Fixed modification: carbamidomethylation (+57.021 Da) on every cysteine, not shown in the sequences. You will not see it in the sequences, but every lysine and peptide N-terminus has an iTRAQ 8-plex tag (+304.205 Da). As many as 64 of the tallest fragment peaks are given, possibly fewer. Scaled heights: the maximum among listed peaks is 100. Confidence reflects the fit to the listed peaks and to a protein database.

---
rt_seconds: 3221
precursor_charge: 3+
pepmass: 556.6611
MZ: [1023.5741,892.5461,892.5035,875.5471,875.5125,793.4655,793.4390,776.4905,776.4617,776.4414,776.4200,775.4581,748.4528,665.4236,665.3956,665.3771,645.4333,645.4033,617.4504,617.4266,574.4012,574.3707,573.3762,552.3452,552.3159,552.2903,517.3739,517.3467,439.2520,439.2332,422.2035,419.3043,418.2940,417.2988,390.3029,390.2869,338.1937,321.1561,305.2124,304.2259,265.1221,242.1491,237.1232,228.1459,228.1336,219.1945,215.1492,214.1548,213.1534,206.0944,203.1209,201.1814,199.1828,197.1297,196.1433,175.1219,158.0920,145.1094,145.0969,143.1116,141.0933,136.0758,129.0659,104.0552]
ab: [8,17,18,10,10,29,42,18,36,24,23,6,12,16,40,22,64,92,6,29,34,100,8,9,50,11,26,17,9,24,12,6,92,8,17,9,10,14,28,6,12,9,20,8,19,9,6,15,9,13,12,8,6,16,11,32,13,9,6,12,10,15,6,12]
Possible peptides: {"IVGAMVQIITYR": "confident"}
Monoisotopic mass: 1666.9747 Da | Precursor error: -7.9 ppm | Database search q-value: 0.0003 | Order not fixed by the main ion series: T10-Y11
Fragment ions: 175.1219 (y_1) | 439.2332 (y_3) | 552.3159 (y_4) | 665.3956 (y_5) | 793.4655 (y_6) | 892.5461 (y_7) | 1023.5741 (y_8) | 418.2940 (b_1) | 517.3739 (b_2) | 574.4012 (b_3) | 645.4333 (b_4) | 776.4617 (b_5) | 875.5471 (b_6) | 158.0920 (y_1-17) | 321.1561 (y_2-17) | 422.2035 (y_3-17) | 775.4581 (y_6-18) | 776.4200 (y_6-17) | 875.5125 (y_7-17) | 390.3029 (a_1) | 129.0659 (int(GA)) | 237.1232 (int(TY-28)) | 265.1221 (int(TY)) | 104.0552 (M immonium) | 136.0758 (Y immonium) | 305.2124 (tag ion)

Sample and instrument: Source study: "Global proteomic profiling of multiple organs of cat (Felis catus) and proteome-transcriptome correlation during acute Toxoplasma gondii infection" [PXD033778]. Sample from Felis catus. Sample conditions: time: 7 days post-infection. Enzymatic digestion was performed using trypsin. Analysis was carried out on TripleTOF 5600.